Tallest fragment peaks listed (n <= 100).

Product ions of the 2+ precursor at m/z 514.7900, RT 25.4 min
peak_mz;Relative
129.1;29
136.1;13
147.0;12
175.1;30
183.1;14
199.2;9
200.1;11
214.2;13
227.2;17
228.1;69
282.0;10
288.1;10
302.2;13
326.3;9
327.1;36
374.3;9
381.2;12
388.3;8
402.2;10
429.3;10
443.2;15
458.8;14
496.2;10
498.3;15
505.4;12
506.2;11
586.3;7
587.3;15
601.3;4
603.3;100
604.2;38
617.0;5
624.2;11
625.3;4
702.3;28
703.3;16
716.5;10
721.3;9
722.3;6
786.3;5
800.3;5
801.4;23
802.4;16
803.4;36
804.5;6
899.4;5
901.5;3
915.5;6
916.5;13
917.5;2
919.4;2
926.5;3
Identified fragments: 175.1 y1 +R, 603.3 y5, 302.2 y5²⁺, 702.3 y6 +V, 801.4 y7 +V, 915.5 y8 +N, 228.1 b2 +LN, 327.1 b3 +V, 624.2 b6 +VPT, 586.3 y5-NH3, 200.1 a2, 604.2 y5 M+1, 625.3 b6 M+1, 703.3 y6 M+1
Proposed sequence: LNVVPTTER (prob. 99%)
PTMs: none
Calculated mass: 1027.5662 Da
Error: -0.7 ppm
Explained intensity: 49%
Backbone bonds with an ion: 6 of 8
Observed mass: 1027.565 Da
Order not shown by the fragments: P5-T6, T7-E8

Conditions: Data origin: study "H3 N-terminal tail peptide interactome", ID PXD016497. The analysed material came from Xenopus laevis. The sample: material: egg extract; extract: biotinylated H3.3 N-terminal tail peptide pull-down, streptavidin beads. Digestion protease: trypsin. MS2 spectra: HCD, acquired on Orbitrap Fusion. MS2 resolution: low (0.5 m/z tolerance).